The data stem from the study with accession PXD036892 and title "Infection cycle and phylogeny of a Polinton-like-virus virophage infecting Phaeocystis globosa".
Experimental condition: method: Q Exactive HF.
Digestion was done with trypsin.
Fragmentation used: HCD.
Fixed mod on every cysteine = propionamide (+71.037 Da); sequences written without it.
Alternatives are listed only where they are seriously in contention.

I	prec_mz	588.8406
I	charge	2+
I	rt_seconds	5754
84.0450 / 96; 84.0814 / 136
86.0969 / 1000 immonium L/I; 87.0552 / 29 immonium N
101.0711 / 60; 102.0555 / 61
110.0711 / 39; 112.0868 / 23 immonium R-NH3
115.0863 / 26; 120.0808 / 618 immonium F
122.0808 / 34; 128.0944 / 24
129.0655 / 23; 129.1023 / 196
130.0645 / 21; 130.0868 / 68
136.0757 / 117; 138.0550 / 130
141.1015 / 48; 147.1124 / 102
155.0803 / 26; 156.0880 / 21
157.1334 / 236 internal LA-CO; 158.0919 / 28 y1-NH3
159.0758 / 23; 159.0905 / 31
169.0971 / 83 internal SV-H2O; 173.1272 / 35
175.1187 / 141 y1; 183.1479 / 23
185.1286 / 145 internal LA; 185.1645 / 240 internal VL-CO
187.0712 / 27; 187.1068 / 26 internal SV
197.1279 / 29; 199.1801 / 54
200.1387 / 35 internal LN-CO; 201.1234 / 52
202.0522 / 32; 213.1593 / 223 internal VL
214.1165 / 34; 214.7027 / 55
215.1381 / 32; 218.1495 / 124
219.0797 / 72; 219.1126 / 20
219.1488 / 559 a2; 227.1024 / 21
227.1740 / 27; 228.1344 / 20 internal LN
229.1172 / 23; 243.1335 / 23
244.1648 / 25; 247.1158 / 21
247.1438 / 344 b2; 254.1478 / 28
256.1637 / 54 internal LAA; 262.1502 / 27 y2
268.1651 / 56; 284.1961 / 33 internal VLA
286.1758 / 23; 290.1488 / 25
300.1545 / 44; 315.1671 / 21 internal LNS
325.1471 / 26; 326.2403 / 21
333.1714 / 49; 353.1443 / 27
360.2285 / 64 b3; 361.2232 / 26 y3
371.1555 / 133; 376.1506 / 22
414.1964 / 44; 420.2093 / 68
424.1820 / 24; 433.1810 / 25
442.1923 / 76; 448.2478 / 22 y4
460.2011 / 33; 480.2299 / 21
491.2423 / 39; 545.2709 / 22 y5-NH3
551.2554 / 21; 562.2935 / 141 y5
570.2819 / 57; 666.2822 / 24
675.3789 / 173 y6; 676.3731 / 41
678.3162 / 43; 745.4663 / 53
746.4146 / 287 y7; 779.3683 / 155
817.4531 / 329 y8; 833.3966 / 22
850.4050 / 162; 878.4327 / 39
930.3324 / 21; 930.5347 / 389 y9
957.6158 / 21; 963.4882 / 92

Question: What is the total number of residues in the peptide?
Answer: Peptide length = 11 residues.

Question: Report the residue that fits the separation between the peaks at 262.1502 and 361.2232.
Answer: The two peaks differ by 99.0730; this matches valine (V), residue mass 99.0684.

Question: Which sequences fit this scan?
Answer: FVLAALNSVSR
Estimated confidence: 99%

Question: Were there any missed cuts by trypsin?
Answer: None were missed.

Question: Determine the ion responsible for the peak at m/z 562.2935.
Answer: The peak at m/z 562.2935 is assigned to y5, which represents the last 5 residues (NSVSR), charge 1+.

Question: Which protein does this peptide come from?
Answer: Uncharacterized protein (PANT1444_LOCUS13889, A0A7S0EWM9, Phaeocystis antarctica), residues 182 to 192.